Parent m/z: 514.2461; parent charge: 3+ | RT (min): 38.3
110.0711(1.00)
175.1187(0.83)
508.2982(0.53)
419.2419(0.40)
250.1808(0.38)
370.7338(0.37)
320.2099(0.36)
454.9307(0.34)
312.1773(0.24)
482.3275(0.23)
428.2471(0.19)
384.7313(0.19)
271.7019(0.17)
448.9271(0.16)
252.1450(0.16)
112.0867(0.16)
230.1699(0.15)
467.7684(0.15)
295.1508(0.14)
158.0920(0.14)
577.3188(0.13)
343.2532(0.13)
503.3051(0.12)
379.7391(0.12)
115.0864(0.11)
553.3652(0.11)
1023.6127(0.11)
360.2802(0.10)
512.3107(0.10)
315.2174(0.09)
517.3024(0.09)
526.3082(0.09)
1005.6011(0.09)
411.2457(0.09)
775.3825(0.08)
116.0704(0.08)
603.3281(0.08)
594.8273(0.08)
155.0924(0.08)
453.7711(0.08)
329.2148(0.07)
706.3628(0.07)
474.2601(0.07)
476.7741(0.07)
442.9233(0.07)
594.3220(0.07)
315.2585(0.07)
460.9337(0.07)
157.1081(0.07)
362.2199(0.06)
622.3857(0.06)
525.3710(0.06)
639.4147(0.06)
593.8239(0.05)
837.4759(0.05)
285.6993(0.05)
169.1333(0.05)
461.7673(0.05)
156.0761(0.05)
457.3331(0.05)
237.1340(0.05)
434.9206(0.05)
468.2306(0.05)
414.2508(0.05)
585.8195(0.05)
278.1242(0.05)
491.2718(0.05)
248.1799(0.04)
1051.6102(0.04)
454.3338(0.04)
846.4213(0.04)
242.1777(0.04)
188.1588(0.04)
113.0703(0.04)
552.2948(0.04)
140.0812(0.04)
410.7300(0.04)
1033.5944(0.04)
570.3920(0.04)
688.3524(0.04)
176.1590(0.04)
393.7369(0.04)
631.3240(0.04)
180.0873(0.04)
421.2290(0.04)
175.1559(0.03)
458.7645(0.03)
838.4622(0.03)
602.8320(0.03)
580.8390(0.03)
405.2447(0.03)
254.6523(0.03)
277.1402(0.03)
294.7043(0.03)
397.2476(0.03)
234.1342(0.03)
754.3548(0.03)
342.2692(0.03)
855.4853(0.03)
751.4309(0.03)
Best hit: [+229.1629]-LRAS[+79.9663]ES[+79.9663]PVHR
Estimated probability: 99%
Other possibilities: none found
PTMs: a TMT 6/10/11-plex tag on the N-terminus, phosphorylation on S4 and phosphorylation on S6
Monoisotopic mass: 1539.7163 Da
Precursor mass error: +0.1 ppm
Share of listed intensity explained: 48%
Bonds covered: 7 of 9
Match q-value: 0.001
From protein: Polyisoprenoid diphosphate/phosphate phosphohydrolase PLPP6 (PLPP6, Q8IY26)
Protein positions: 58-67
Neutral mass: 1539.716 Da
Residues whose order the peaks leave open: S4-S6
Peak assignments:
110.0711	Imm-H
112.0867	Imm-R-NH3
157.1081	y1-H2O
158.0920	y1-NH3
175.1187	y1
230.1699	intact tag
237.1340	internal VH
250.1808	b2++
254.6523	y4++
285.6993	b3++
295.1508	y2-NH3
312.1773	y2
315.2585	a1
320.2099	b4-H3PO4++
343.2532	b1
384.7313	b5-H3PO4++
411.2457	y3
468.2306	b6-H3PO4++
482.3275	b2-NH3
491.2718	y4-NH3
508.2982	y4
553.3652	b3-NH3
570.3920	b3
577.3188	y5-H3PO4
639.4147	b4-H3PO4
706.3628	y6-H3PO4

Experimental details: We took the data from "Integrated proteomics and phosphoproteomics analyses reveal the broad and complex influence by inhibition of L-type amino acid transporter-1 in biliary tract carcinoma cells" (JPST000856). Species: Homo sapiens. Digestion protease: trypsin. Which instrument? Q Exactive.